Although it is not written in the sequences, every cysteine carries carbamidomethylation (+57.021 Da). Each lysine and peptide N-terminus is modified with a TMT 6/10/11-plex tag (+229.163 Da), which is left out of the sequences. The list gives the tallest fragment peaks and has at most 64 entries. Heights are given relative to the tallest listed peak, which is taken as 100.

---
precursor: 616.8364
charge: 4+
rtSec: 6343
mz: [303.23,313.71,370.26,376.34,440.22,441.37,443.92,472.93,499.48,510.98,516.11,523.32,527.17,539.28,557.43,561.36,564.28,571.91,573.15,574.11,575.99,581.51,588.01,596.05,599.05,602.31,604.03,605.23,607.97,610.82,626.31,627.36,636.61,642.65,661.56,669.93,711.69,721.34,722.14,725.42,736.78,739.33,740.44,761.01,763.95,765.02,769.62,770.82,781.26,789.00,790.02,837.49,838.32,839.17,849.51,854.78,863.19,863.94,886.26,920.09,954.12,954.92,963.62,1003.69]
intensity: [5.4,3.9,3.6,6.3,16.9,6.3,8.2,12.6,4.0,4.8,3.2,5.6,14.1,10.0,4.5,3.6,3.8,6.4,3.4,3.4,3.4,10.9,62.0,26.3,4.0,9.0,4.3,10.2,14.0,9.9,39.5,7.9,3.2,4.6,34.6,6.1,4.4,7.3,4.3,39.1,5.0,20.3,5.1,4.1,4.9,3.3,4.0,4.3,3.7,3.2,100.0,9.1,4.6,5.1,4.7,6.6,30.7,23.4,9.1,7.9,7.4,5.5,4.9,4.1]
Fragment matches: {"y(2)": 303.23, "y(3)": 440.22, "y(4)": 539.28, "y(5)": 626.31, "y(6)": 739.33, "y(7)^2": 443.92, "y(12)^2": 761.01, "b(4)^2": 472.93, "b(6)^2": 588.01, "b(7)^2": 661.56, "b(8)^2": 725.42, "b(9)^2": 790.02, "b(10)^2": 863.19, "b(11)^2": 920.09, "b(12)^2": 963.62, "y(3) M+1": 441.37, "y(5) M+1": 627.36, "y(6) M+1": 740.44}
Putative peptide: LKEDTEFQEFLSVHQR, probability 99%
Mods: only the fixed ones
Theoretical neutral mass: 2463.3164 Da
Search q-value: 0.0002
Protein's organism: Homo sapiens
Precursor neutral mass: 2463.316 Da

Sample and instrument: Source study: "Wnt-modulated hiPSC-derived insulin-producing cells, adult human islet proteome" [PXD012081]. Derived from Homo sapiens. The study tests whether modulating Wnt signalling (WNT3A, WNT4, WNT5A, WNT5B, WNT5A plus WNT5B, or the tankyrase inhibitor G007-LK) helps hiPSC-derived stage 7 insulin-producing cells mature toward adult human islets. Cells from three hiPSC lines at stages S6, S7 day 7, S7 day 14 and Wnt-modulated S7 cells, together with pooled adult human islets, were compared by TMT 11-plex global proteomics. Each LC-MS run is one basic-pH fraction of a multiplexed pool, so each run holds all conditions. Experimental condition: run type: fraction series; material: hiPSC-derived pancreatic endocrine cells and adult pancreatic islets (mixed in TMT pool); extract: basic pH reversed-phase peptide fraction. The digesting enzyme was trypsin. For these measurements the instrument was Orbitrap Fusion and fragmentation was done by CID. Fragment tolerance: 0.5 m/z.